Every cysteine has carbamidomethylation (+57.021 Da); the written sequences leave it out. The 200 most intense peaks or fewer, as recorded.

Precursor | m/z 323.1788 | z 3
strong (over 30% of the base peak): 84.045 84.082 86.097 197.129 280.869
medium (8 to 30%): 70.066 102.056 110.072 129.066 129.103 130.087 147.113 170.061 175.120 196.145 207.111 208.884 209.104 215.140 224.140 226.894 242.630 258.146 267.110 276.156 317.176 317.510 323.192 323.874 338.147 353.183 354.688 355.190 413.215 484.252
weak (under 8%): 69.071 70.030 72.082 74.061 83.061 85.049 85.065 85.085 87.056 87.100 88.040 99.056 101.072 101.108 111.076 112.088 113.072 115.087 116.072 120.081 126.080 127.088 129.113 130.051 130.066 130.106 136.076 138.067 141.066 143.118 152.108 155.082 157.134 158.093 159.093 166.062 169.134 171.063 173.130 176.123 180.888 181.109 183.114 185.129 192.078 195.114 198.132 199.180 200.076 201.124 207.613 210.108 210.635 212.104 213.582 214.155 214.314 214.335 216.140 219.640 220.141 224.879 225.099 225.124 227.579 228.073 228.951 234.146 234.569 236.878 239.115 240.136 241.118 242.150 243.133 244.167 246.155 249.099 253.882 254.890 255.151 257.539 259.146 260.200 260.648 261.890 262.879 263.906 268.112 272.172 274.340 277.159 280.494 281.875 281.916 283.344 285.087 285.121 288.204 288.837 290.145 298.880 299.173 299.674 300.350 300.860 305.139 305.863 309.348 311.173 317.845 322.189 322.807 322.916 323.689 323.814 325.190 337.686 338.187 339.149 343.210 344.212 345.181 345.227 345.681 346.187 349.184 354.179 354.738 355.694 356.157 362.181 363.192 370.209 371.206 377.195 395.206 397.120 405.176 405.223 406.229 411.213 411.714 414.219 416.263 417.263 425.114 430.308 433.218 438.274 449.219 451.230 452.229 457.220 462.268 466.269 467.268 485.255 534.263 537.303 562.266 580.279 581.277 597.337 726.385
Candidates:
1. QLEIAHEK [0.99]
Mass error: +1.2 ppm; Matched intensity: 49%; Bonds covered: 7 of 7; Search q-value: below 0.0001; Taxon: Homo sapiens
Peak identities: 74.061 is y1(2+); 84.045 is Imm-E-H2O; 84.082 is Imm-K-NH3; 85.049 is Imm-E-H2O iso1; 85.085 is Imm-K-NH3 iso1; 86.097 is Imm-L/I; 87.100 is Imm-L/I iso1; 101.072 is a1; 101.108 is Imm-K; 102.056 is Imm-E; 110.072 is Imm-H; 111.076 is Imm-H iso1; 129.103 is y1-H2O; 130.066 is y2-NH3(2+); 130.087 is y1-NH3; 147.113 is y1; 207.111 is y3(2+); 207.613 is y3(2+) iso1; 214.155 is a2; 224.140 is b2-H2O; 225.124 is b2-NH3; 242.150 is b2; 242.630 is y4(2+); 243.133 is y4(2+) iso1; 258.146 is y2-H2O; 259.146 is y2-H2O iso1; 276.156 is y2; 277.159 is y2 iso1; 280.494 is y7(3+); 299.173 is y5(2+); 299.674 is y5(2+) iso1; 317.176 is precursor-H2O(3+); 317.510 is precursor-H2O(3+) iso1; 317.845 is precursor-H2O(3+) iso2; 322.189 is internal IAH; 337.686 is b6-H2O(2+); 338.147 is internal AHE; 339.149 is internal AHE iso1; 353.183 is b3-H2O; 354.688 is y6-H2O(2+); 355.190 is y6-H2O(2+) iso1; 355.694 is y6-H2O(2+) iso2; 395.206 is y3-H2O; 411.213 is b7(2+); 411.714 is b7(2+) iso1; 413.215 is y3; 414.219 is y3 iso1; 451.230 is internal EIAH; 466.269 is b4-H2O; 484.252 is y4; 485.255 is y4 iso1; 537.303 is b5-H2O; 597.337 is y5; 726.385 is y6

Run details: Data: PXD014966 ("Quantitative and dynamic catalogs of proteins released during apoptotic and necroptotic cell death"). Organism(s): Homo sapiens. The study maps proteins released by human myeloid cells undergoing TNF-induced apoptosis or necroptosis using label-free proteomics in time-course experiments. These runs are total proteomes of cells treated with vehicle, a caspase inhibitor, or TNF plus a SMAC mimetic for 1 to 7 hours. The sample: time: 7 h; method: label-free. The proteins were cleaved with trypsin. The fragments were produced by HCD.